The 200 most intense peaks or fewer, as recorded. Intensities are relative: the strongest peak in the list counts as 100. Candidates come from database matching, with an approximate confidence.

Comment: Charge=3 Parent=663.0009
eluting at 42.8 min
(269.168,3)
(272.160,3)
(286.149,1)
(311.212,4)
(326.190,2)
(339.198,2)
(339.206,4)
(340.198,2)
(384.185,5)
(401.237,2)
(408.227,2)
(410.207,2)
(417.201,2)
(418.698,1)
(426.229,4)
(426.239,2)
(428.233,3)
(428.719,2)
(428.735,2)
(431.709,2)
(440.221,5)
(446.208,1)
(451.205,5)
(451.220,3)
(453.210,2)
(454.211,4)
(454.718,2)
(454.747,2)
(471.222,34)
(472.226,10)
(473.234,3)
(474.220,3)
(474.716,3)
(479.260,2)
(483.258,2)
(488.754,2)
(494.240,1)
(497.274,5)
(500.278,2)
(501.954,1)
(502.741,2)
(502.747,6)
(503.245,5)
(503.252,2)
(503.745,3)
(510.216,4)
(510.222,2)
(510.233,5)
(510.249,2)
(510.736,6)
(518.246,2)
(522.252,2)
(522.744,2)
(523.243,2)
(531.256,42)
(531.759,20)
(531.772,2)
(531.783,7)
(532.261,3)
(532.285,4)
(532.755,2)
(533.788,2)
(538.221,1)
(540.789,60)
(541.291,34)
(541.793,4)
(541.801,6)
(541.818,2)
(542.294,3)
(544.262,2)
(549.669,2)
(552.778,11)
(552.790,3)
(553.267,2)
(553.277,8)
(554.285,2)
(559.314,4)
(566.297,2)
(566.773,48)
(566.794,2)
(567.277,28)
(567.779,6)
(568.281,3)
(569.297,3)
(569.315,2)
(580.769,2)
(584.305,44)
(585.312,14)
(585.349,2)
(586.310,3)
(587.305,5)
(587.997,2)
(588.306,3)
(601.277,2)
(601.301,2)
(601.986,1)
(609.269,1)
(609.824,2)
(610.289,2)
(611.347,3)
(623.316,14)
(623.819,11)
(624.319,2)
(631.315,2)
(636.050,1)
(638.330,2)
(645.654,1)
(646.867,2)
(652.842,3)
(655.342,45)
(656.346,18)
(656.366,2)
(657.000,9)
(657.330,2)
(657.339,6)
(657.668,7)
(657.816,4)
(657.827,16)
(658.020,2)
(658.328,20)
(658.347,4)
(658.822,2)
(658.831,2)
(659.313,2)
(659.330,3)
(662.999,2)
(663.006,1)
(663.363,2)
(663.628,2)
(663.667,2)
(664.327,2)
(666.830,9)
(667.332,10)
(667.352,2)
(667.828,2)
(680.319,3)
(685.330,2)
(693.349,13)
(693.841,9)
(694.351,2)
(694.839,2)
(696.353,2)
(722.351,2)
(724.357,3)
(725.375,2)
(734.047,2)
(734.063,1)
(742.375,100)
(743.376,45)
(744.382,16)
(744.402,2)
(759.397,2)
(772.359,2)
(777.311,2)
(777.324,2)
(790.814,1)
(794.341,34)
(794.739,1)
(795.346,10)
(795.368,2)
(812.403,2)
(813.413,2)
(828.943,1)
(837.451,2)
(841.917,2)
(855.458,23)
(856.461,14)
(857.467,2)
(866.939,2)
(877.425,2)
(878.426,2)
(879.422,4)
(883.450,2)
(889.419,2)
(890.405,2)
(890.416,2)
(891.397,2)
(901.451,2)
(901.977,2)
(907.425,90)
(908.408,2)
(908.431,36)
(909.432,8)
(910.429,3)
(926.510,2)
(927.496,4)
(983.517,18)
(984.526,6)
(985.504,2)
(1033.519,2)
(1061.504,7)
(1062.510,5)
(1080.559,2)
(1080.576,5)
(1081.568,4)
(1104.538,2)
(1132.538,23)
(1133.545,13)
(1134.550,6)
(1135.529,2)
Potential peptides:
- NAAGHLDDLPGALSALSDLH (0.99)
Modified residues: none; Formula: C85H135N25O30; Calculated mass: 1985.9807 Da; Mass error: +0.1 ppm; Cleavages seen: 12 of 19; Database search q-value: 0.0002; Precursor neutral mass: 1985.981 Da; Order not fixed by the main ion series: N1-A2, A3-H5, L6-D8, D18-H20
Interpreted peaks:
742.375  y7
907.425  b9
540.789  y11++
566.773  b12++
743.376  y7 M+1
655.342  y6
584.305  y5
531.256  b11++
908.431  b9 M+1
794.341  b8
471.222  y4
541.291  y11++ M+1
567.277  b12++ M+1
855.458  y8
1132.538  b12
531.759  b11++ M+1
658.328  b14-H2O++ M+1
656.346  y6 M+1
983.517  y10
657.827  b14-H2O++
744.382  y7 M+2
585.312  y5 M+1
856.461  y8 M+1
623.316  b13++
1133.545  b12 M+1
693.349  b15-H2O++
623.819  b13++ M+1
795.346  b8 M+1
667.332  b14++ M+1
472.226  y4 M+1
657.000  parent-H2O+++
693.841  b15-NH3++
666.830  b14++
909.432  b9 M+2
657.668  parent-H2O+++ M+2
531.783  y11-H2O++
1061.504  b11
1134.550  b12 M+2
502.747  b10++
657.339  parent-H2O+++ M+1
984.526  y10 M+1
567.779  b12++ M+2
497.274  int(PGALSA)
384.185  y3
1062.510  b11 M+1
1080.576  y11
451.205  b5
503.245  b10++ M+1
541.793  y11++ M+2
532.285  y11-H2O++ M+1
339.206  int(LPGA)
542.294  y11++ M+3
532.261  b11++ M+2
659.330  b14-H2O++ M+3
724.357  y7-H2O
272.160  int(ALS)
428.233  y8++
503.745  b10++ M+2
910.429  b9 M+3
568.281  b12++ M+3
453.210  y4-H2O
566.297  y5-H2O
522.252  b11-H2O++
503.252  b10++ M+1
857.467  y8 M+2
624.319  b13++ M+2
1104.538  a12
890.416  b9-H2O M+1
889.419  b9-H2O
777.311  b8-NH3
901.451  y18++
658.831  b14-H2O++ M+2
662.999  parent+++
522.744  b11-NH3++
837.451  y8-H2O
523.243  b11-NH3++ M+1
454.747  y9-H2O++
428.735  y8++ M+1
483.258  y10-H2O++
667.828  b14++ M+2
657.330  parent-H2O+++ M+1
890.405  b9-NH3

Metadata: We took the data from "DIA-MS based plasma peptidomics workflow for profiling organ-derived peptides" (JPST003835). Sampled organism(s): Mus musculus. Sample details: material: liver; extract: endogenous peptide extract. The analysis was done without digesting the sample with a protease. What were the spectra measured on? timsTOF HT.